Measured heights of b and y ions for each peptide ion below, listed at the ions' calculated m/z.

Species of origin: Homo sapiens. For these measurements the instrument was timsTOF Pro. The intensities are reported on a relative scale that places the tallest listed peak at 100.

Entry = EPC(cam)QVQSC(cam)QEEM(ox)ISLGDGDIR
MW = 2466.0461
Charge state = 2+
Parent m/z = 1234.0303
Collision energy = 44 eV
#m/z	height	Annotation
460.251	65	y4
575.278	35	y5
632.300	88	y6
745.384	100	y7
832.416	50	y8
1092.535	23	y10

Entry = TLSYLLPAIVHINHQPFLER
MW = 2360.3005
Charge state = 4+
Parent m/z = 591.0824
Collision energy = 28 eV
#m/z	height	Annotation
302.171	41	b3
417.246	16	y3
463.746	20	y7 2+
465.234	12	b4
564.314	28	y4
578.318	18	b5
645.839	12	y10 2+
661.367	38	y5
661.398	11	b12 2+
695.373	15	y11 2+
751.915	19	y12 2+
787.434	28	y13 2+
788.455	29	b7
789.425	26	y6
835.960	100	y14 2+
892.502	17	y15 2+
899.504	10	b16 2+
926.484	21	y7
949.044	10	y16 2+
1040.527	15	y8
1153.611	27	y9

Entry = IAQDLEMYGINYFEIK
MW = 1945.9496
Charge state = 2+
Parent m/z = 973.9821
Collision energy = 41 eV
#m/z	height	Annotation
260.197	54	y2
313.187	62	b3
389.239	45	y3
428.214	61	b4
536.308	68	y4
541.298	57	b5
670.341	18	b6
699.371	26	y5
801.381	54	b7
813.414	89	y6
926.498	40	y7
964.444	33	b8
983.520	100	y8
1021.466	16	b9
1134.550	14	b10
1146.583	57	y9
1248.593	36	b11
1277.623	27	y10
1406.666	26	y11
1411.656	22	b12
1519.750	12	y12
1558.725	11	b13
1634.777	32	y13